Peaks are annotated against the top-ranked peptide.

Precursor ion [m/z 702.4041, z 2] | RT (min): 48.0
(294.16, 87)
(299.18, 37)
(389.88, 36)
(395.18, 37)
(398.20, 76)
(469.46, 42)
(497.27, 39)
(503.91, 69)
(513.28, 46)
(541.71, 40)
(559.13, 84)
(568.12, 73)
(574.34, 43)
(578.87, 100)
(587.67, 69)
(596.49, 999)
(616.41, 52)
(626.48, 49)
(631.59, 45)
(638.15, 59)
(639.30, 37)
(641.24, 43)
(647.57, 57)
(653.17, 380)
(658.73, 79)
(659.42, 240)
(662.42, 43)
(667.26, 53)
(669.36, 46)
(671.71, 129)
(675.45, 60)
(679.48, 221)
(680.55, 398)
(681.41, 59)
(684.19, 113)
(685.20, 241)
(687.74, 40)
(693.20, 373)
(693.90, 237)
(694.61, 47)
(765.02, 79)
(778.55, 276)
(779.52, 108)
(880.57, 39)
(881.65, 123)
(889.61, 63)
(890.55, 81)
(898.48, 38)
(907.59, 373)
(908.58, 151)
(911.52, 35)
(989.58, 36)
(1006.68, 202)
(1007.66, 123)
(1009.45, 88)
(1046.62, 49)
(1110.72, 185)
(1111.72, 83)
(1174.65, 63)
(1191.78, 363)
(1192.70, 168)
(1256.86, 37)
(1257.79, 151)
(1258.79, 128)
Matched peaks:
596.49  y10++
653.17  y11++
693.20  parent-H2O++
907.59  y7
1191.78  y10
778.55  y6
679.48  y5
1006.68  y8
1110.72  b10
1192.70  y10 M+1
908.58  y7 M+1
1257.79  b11
1258.79  b11 M+1
1007.66  y8 M+1
881.65  b8
779.52  y6 M+1
294.16  y2
559.13  y9-H2O++
1111.72  b10 M+1
890.55  y7-NH3
398.20  b4
503.91  y8++
889.61  y7-H2O
1174.65  y10-NH3
626.48  b6
662.42  y5-NH3
469.46  a5
497.27  b5
395.18  y3
989.58  y8-NH3
389.88  y6++
Proposed peptides:
- VIGQVEVRQTFK: very high
Monoisotopic mass: 1402.7932 Da
Share of listed intensity explained: 65%
Cleavages seen: 10 of 11
Protein's organism: Bacillus subtilis
Residues whose order the peaks leave open: G3-Q4

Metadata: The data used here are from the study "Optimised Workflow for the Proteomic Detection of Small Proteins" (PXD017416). The sample under study is from Bacillus subtilis subsp. subtilis str. 168. The sample: strain: 168 trp+; material: cells; extract: Lys-C digest; method: LTQ Orbitrap Elite, CID. Fragmentation type: CID. Fragment tolerance: 0.5 m/z.